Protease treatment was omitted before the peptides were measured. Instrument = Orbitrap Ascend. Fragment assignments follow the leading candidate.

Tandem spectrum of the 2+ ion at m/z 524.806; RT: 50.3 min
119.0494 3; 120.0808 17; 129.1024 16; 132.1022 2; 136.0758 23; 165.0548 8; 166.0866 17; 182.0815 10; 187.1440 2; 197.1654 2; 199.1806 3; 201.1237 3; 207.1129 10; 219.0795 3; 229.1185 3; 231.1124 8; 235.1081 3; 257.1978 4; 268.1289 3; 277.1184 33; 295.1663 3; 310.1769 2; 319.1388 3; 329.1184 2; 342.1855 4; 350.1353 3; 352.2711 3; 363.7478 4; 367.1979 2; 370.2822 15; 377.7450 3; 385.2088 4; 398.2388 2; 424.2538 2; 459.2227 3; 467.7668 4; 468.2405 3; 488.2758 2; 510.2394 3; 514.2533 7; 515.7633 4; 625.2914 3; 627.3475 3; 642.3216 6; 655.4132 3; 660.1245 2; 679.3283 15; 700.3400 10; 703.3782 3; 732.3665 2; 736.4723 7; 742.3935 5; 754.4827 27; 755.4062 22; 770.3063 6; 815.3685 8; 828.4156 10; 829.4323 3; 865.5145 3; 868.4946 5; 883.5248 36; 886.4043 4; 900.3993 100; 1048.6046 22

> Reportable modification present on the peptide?
No.

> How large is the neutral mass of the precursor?
1047.597 Da, the result of (m/z minus 1.00728) times 2.

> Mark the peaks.
166.0866 -> y_1 +F, 679.3283 -> y_6, 257.1978 -> b_2 +KK, 370.2822 -> b_3 +I, 655.4132 -> b_6 +PST, 754.4827 -> b_7 +V, 377.7450 -> b_7++, 883.5248 -> b_8 +E, 277.1184 -> y_2-H2O, 352.2711 -> b_3-H2O, 736.4723 -> b_7-H2O, 865.5145 -> b_8-H2O, 1048.6046 -> prec, 385.2088 -> PSTV internal, 514.2533 -> PSTVE internal, 120.0808 -> Imm-F

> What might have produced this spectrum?
KKIPSTVEF
Posterior probability: 99%
Other contenders: none in contention

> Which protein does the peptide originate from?
Golgin-45 (BLZF1, Q9H2G9), residues 320 to 328.

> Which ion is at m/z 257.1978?
Ion b_2 is the peak at m/z 257.1978: the first 2 residues (KK), charge 1+.